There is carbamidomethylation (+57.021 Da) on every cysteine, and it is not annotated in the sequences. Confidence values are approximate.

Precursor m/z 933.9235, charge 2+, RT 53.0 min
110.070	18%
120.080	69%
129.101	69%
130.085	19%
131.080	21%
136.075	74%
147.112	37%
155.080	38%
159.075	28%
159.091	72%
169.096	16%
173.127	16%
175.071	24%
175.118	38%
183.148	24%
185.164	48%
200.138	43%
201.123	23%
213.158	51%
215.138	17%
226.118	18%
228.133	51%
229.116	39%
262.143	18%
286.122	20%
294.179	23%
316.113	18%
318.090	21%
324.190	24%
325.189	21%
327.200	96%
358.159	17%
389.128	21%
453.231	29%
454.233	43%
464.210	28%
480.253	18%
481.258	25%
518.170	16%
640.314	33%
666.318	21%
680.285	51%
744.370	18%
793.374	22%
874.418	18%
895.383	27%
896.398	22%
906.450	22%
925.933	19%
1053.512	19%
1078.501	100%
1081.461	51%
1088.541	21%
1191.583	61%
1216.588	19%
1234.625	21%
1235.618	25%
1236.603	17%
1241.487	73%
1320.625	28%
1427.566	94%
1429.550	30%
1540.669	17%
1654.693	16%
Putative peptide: VLNIWCWNDEFQSR (90%)
Modified residues: only the fixed ones
Elemental formula: C84H119N23O24S
Precursor mass error: -10.4 ppm
Share of listed intensity explained: 31%
Measured neutral mass: 1865.832 Da
Residues the ladder does not order: V1-L2, N8-D9, E10-S13
Peak annotations:
  175.12 y1
  666.32 y5
  895.38 y7
  1081.46 y8
  1241.49 y9
  1427.57 y10
  1654.69 y12
  213.16 b2
  327.20 b3
  185.16 a2
  120.08 F immonium
  159.09 W immonium

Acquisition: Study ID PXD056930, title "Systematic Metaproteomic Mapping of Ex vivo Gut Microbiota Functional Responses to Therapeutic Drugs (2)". The study tests how 312 therapeutic compounds affect the metaproteomes of six ex vivo cultured human gut microbiota, looking at functional redundancy and antimicrobial resistance proteins. This deposit holds two label-free runs from the drug-screen plates. Ex vivo fecal microbiota cultured with drugs; proteins trypsin-digested; label-free nanoLC-MS/MS on C18 tip column, 1 h gradient, Orbitrap Exploris 480, DDA top-15 HCD. Protease used: trypsin. Acquired on Orbitrap Exploris 480 with HCD.